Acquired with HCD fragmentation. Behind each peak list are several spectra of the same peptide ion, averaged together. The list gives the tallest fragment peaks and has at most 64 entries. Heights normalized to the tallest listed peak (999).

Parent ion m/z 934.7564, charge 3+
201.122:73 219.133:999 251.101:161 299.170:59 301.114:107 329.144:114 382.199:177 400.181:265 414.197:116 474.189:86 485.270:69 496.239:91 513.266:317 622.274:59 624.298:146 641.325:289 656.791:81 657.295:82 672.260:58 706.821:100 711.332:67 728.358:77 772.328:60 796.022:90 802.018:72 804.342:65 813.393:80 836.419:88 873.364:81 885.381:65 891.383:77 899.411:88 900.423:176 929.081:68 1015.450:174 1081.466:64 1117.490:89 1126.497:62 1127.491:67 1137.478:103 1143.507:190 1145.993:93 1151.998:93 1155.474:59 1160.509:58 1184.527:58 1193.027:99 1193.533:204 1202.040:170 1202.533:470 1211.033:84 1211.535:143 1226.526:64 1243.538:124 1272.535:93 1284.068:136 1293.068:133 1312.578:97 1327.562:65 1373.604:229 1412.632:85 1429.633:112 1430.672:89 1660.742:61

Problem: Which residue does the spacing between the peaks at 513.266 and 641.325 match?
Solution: The residue mass of glutamine (Q) is 128.059, which matches the gap of 128.059.

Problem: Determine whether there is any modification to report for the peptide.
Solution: No modifications to list.

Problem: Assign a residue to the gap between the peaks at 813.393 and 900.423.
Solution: A difference of 87.030 is observed; it matches serine (S), residue mass 87.032.

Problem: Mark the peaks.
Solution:
- 219.133: y2 +SL
- 382.199: y3 +Y
- 813.393: y7
- 900.423: y8 +S
- 1015.450: y9 +D
- 1143.507: y10 +Q
- 1272.535: y11 +E
- 1373.604: y12 +T
- 1081.466: y20(2+)
- 1202.040: y22(2+) +LQ
- 329.144: b3 +VDN
- 400.181: b4 +A
- 513.266: b5 +L
- 641.325: b6 +Q
- 728.358: b7 +S
- 899.411: b9 +GN
- 1243.538: b12 +SQE
- 1429.633: b14 +SV
- 1160.509: b22(2+)
- 1211.033: b23(2+) +T
- 201.122: y2-H2O
- 1126.497: y10-NH3
- 1193.027: y22-H2O(2+)
- 1193.533: y22-NH3(2+)
- 496.239: b5-NH3
- 624.298: b6-NH3
- 711.332: b7-NH3
- 1226.526: b12-NH3
- 1312.578: b13-H2O
- 1412.632: b14-NH3
- 1151.998: b22-NH3(2+)
- 1202.533: b23-NH3(2+)
- 1284.068: b24-NH3(2+)
- 1327.562: b25-NH3(2+)
- 485.270: a5
- 929.081: precursor-NH3(3+)
- 251.101: int. YS
- 299.170: int. NAL
- 301.114: int. DNA
- 414.197: int. DNAL
- 474.189: int. TEQD
- 1127.491: y10-NH3+i
- 1211.535: b23(2+)+i

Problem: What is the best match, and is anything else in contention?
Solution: {"VDNALQSGNSQESVTEQDSKDSTYSL": 0.99}